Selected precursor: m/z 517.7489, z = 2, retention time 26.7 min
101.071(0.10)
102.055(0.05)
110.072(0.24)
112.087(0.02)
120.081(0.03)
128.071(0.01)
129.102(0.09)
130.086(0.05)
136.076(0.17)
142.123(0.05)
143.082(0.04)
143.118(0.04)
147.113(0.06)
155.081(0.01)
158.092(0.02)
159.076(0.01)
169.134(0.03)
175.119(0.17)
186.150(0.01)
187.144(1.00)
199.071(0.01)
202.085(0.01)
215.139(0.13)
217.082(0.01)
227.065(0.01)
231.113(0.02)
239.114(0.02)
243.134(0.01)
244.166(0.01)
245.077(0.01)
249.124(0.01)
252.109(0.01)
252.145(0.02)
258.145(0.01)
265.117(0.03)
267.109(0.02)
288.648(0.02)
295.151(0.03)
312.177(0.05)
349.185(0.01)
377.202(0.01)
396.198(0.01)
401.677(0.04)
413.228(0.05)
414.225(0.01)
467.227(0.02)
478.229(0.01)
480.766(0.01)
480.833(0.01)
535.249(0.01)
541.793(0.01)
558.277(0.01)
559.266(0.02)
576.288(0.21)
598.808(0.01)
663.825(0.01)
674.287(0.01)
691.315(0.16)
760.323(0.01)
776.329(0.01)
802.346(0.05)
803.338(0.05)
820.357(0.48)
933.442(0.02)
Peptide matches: {"TIEDYTHR": 0.99}
Chemical formula: C44H67N13O16
Monoisotopic mass: 1033.4829 Da
Error: +0.4 ppm
Bond coverage: 7 of 7
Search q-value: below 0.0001
Observed mass: 1033.483 Da
Order not shown by the fragments: none
Assignments:
187.14  a2
820.36  y6
110.07  imm. H
576.29  y4
136.08  imm. Y
175.12  y1
691.32  y5
215.14  b2
312.18  y2
803.34  y6-NH3
413.23  y3
102.06  imm. E
802.35  y6-H2O
401.68  y6-H2O++
265.12  int. YT
295.15  y2-NH3
239.11  int. TH
559.27  y4-NH3
933.44  y7
158.09  y1-NH3
288.65  y4++
112.09  imm. R-NH3
467.23  y7++
227.07  int. ED-H2O
243.13  int. IE
245.08  int. ED
558.28  y4-H2O
674.29  y5-NH3
396.20  y3-NH3
217.08  int. ED-CO

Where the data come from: The sample originates from Drosophila melanogaster. The proteins underwent trypsin digestion. MS/MS on Q Exactive, fragmentation by HCD.